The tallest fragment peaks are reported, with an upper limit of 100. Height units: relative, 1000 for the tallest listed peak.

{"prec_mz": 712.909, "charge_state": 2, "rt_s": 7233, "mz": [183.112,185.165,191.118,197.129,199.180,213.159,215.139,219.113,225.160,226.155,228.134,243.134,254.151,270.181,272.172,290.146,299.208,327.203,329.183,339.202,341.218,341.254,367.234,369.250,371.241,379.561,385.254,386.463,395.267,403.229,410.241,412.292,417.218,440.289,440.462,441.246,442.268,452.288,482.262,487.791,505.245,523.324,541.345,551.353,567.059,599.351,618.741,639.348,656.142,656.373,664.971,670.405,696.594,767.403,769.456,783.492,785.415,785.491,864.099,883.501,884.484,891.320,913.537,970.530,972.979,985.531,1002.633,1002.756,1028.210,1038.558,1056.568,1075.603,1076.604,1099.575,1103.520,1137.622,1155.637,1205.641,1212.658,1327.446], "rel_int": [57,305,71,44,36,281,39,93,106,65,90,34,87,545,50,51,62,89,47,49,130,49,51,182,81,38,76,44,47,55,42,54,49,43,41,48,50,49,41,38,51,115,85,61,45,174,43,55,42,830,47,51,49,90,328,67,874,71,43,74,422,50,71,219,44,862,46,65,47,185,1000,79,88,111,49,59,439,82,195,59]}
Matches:
1. GVIVATVEGPVIDR	0.99
PTMs: none | Theoretical neutral mass: 1423.8035 Da | Source protein: 6-carboxy-5,6,7,8-tetrahydropterin synthase (CT1437, Q8KCI4) | Location: 66-79 | Species: Chlorobaculum tepidum
Peak assignments: int VI-CO at 185.165, int PV at 197.129, int VI at 213.159, int GPV at 254.151, b(3) at 270.181, y(2) at 290.146, a(4) at 341.254, int GPVI at 367.234, b(4) at 369.250, y(3) at 403.229, a(5) at 412.292, b(5) at 440.289, b(6)-H2O at 523.324, y(5) at 599.351, y(6)-NH3 at 639.348, y(6) at 656.373, y(7)-H2O at 767.403, y(7) at 785.415, y(8) at 884.484, y(9) at 985.531, y(10)-H2O at 1038.558, y(10) at 1056.568, y(11)-H2O at 1137.622, y(11) at 1155.637

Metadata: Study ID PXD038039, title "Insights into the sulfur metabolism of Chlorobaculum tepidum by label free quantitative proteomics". The sample is from Chlorobaculum tepidum TLS. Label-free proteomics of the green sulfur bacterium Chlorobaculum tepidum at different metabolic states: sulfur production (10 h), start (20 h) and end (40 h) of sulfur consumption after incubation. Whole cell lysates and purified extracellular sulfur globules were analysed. Experimental condition: material: whole cell lysate; time: 40 hours post incubation. Protease for the digest: trypsin. Fragmented using HCD.